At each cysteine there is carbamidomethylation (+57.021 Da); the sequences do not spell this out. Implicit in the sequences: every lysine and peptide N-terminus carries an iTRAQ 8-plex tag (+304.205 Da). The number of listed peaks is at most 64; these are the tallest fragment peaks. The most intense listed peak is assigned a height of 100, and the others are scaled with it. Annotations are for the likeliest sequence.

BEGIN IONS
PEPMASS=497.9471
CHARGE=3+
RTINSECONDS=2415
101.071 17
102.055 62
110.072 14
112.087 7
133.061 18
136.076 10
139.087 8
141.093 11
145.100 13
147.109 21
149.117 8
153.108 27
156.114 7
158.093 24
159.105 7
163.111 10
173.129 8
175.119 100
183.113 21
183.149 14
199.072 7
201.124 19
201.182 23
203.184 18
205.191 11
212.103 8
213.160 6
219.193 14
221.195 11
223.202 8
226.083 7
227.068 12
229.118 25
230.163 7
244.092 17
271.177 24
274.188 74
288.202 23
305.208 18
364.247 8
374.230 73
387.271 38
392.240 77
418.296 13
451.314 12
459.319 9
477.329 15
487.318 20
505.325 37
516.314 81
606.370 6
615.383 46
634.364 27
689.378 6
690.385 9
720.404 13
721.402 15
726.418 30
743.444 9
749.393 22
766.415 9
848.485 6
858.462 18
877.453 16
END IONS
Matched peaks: y1 = 175.119, y4 = 516.314, b1 = 392.240, imm. E = 102.055, y5 = 615.383, y3 = 387.271, b2 = 505.325, y6-17 = 726.418, b3 = 634.364, internal VE = 229.118, y2-17 = 271.177, y1-17 = 158.093, y2 = 288.202, b4 = 749.393, b2-18 = 487.318, internal VE-28 = 201.124, y7 = 858.462, imm. Q = 101.071, internal DQ = 244.092, b5 = 877.453, a2 = 477.329, a4 = 721.402, y6 = 743.444, a1 = 364.247, imm. R-17 = 112.087, internal VL = 213.160, a3 = 606.370
Peptide: SLEDQVEVLR
P(correct): 99%
Mods: only the fixed ones
Calculated monoisotopic mass: 1490.8247 Da
Matched intensity: 58%
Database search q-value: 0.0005
Neutral mass: 1490.819 Da
Stretches of unproven order: none

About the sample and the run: Material from Capra hircus was analysed. Recorded for this sample: strain: Anhui white goat; material: ovary; itraq mix: prepubertal and pubertal ovaries. The digest was prepared with trypsin. Measured on Q Exactive HF.